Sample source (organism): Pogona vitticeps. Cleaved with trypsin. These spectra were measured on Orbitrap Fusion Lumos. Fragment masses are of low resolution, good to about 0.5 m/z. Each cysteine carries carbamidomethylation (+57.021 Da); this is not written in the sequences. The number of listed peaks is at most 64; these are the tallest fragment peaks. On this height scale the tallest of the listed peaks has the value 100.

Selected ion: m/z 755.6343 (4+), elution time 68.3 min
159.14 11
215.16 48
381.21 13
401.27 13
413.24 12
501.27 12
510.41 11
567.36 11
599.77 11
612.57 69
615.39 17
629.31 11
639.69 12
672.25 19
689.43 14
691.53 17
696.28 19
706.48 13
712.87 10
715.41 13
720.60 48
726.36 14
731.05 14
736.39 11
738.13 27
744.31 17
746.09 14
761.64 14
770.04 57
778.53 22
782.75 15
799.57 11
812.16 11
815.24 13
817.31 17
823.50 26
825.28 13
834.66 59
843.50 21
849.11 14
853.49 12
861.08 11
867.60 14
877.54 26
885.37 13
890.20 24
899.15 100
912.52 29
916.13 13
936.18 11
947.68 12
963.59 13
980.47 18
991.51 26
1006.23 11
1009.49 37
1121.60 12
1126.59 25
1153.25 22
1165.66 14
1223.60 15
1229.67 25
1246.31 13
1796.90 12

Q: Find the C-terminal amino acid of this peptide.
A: Valine (V).

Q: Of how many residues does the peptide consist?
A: Residue count: 24.

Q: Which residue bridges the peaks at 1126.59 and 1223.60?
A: A residue mass of 97.05, that of proline (P), matches the observed gap of 97.01.

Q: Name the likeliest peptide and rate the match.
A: KM[Oxidation]VQWKPWEPLVEEPPADQWKWPV
Match probability: 0.98
Alternative assignments: none found

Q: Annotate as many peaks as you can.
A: imm(W) (159.14), y2 (215.16), y3 (401.27), b14³⁺ (599.77), y10²⁺ (612.57), b9²⁺ (615.39), b5-NH3 (672.25), b5 (689.43), y5 (715.41), b11²⁺ (720.60), b12²⁺ (770.04), b6 (817.31), b13²⁺ (834.66), y6 (843.50), b14-H2O²⁺ (890.20), b14²⁺ (899.15), b15²⁺ (947.68), y9 (1126.59), b19²⁺ (1153.25), y10 (1223.60), b9 (1229.67), b20²⁺ (1246.31), b14 (1796.90)

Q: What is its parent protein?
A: NADH dehydrogenase [ubiquinone] 1 alpha subcomplex subunit 5 (NDUFA5, A0A6J0UHS9), residues 93 to 116.

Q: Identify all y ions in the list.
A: y2, y3, y5, y6, y9 and y10.